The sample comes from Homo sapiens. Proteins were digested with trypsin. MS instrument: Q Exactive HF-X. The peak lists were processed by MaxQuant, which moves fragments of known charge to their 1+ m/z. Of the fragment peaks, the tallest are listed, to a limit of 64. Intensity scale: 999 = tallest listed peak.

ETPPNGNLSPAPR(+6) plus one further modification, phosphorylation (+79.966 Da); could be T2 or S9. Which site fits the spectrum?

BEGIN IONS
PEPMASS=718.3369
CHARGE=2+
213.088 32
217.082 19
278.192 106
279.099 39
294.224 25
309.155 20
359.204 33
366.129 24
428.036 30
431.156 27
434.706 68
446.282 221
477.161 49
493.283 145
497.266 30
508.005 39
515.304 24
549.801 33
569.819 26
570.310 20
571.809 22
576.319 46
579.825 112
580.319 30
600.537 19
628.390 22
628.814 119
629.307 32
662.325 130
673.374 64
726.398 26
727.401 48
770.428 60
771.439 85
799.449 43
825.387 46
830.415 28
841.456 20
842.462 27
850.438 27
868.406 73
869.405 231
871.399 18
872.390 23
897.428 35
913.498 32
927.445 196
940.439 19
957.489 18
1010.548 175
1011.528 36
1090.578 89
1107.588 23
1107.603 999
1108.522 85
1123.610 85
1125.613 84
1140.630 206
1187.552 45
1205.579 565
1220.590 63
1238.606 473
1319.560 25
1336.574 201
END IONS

Looking at y8 at 897.428, y10 at 1108.522 and y11 at 1205.579, the match is with S9, not with T2. It is on S9, making the peptide ETPPNGNLS(ph)PAPR(+6).

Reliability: near certain
What each peak is:
- 1107.60: y11-H3PO4
- 1205.58: y11
- 446.28: y4
- 1010.55: y10-H3PO4
- 278.19: y2
- 1108.52: y10
- 799.45: y8-H3PO4
- 897.43: y8
- 913.50: y9-H3PO4
- 213.09: b2-H2O
- 515.30: y5-H3PO4
- 628.39: y6-H3PO4
- 309.16: int PPN